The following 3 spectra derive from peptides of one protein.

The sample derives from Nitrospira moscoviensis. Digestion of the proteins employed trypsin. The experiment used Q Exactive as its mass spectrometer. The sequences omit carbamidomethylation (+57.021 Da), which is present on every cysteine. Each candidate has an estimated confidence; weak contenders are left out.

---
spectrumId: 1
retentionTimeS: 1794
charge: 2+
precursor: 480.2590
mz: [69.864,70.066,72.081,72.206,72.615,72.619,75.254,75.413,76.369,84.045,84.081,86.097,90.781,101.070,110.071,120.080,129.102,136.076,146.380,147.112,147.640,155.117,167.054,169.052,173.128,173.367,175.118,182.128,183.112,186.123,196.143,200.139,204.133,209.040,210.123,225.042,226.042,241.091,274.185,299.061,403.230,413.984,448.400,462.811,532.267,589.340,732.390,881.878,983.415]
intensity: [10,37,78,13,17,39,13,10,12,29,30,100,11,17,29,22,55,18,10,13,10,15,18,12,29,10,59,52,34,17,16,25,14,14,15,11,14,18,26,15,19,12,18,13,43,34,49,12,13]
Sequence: QVSLEEVR
Chance of being right: 99%
Fragment assignments: 72.081 imm. V | 84.045 imm. E-H2O | 86.097 imm. L/I | 101.070 a1 | 175.118 y1 | 200.139 a2 | 210.123 b2-H2O | 274.185 y2 | 403.230 y3 | 532.267 y4 | 732.390 y6

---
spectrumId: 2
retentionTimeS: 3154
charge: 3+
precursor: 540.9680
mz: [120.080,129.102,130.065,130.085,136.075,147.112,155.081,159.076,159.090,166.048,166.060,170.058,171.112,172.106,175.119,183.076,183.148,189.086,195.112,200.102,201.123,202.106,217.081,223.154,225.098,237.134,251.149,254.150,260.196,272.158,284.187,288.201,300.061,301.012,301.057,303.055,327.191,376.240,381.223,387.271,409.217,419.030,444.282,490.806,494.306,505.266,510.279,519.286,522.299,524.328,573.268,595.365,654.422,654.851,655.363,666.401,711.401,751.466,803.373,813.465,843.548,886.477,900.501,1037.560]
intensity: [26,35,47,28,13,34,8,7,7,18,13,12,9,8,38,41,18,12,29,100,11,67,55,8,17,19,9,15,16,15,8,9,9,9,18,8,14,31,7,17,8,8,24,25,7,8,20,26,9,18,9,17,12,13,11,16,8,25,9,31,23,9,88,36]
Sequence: AQIGTLHSFAAHVLR
Chance of being right: 99%
Fragment assignments: 120.080 imm. F | 172.106 a2 | 175.119 y1 | 183.076 b2-NH3 | 200.102 b2 | 254.150 internal-IGT-H2O | 272.158 internal-IGT | 288.201 y2 | 387.271 y3 | 409.217 internal-GTLH | 510.279 y9-H2O 2+ | 519.286 y9 2+ | 524.328 y4 | 595.365 y5 | 666.401 y6 | 711.401 y13 2+ | 813.465 y7 | 900.501 y8 | 1037.560 y9

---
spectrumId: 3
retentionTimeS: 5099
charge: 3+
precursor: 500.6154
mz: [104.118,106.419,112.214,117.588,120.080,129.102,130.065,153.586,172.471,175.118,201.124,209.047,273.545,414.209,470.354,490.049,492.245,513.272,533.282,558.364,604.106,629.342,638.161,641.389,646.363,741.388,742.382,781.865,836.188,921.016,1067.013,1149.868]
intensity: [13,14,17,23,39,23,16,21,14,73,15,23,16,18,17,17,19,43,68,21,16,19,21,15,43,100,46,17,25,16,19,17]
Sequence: RQEVIDLINMLR
Chance of being right: 99%
Fragment assignments: 175.118 y1 | 414.209 b3 | 513.272 b4 | 533.282 y4 | 629.342 y5-NH3 | 646.363 y5 | 741.388 b6

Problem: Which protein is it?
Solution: DNA 3'-5' helicase (NITMOv2_2264, A0A0K2GCJ6).

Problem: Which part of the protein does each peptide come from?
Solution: AQIGTLHSFAAHVLR (127-141), QVSLEEVR (193-200), RQEVIDLINMLR (587-598).

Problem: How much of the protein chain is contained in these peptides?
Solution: Coverage by residue: 35 of 1123 (3%).